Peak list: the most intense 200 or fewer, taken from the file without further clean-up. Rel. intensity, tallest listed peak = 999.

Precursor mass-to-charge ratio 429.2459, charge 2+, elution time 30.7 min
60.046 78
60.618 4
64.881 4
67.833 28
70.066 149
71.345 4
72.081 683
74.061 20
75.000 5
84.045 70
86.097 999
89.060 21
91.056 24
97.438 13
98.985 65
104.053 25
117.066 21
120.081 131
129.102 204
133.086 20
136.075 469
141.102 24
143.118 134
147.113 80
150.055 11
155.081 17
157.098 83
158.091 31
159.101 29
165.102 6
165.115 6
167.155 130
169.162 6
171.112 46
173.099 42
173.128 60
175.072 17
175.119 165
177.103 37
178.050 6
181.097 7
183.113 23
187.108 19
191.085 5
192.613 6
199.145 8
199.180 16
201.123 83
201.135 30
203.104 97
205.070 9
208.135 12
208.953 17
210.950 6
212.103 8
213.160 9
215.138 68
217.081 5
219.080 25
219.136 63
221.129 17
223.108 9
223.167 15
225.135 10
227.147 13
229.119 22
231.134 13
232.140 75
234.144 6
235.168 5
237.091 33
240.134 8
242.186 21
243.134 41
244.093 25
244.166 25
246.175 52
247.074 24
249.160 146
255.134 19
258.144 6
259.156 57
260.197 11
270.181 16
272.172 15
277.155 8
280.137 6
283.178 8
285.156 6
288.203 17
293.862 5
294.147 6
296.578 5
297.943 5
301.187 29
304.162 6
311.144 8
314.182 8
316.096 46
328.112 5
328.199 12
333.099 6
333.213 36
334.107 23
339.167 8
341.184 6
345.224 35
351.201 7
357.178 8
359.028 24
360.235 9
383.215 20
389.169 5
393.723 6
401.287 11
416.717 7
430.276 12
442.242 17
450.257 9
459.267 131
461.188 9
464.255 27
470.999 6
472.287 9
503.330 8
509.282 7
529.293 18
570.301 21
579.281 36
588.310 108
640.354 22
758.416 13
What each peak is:
72.081 → imm V
84.045 → imm E-18
86.097 → imm L/I
129.102 → a2
143.118 → internal GI-28
157.098 → b2
158.091 → y1-17
171.112 → internal GI
175.119 → y1
215.138 → internal IE-28
232.140 → y2
242.186 → a3
243.134 → internal IE
244.093 → internal EN
270.181 → b3
285.156 → internal NIG
328.199 → y3-17
339.167 → internal IEN-18
345.224 → y3
351.201 → y6^2
357.178 → internal IEN
442.242 → y4-17
459.267 → y4
570.301 → y5-18
588.310 → y5
758.416 → y7
Best candidate: VGIENIGR, 99%
Formula: C36H64N12O12
Theoretical neutral mass: 856.4767 Da
Error: +0.7 ppm
Matched intensity: 50%
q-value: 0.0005

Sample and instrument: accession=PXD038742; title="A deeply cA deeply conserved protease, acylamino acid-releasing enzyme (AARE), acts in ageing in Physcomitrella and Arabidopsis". Sample details: organism: Physcomitrella patens. Cleaved with trypsin. Acquisition instrument: Q Exactive.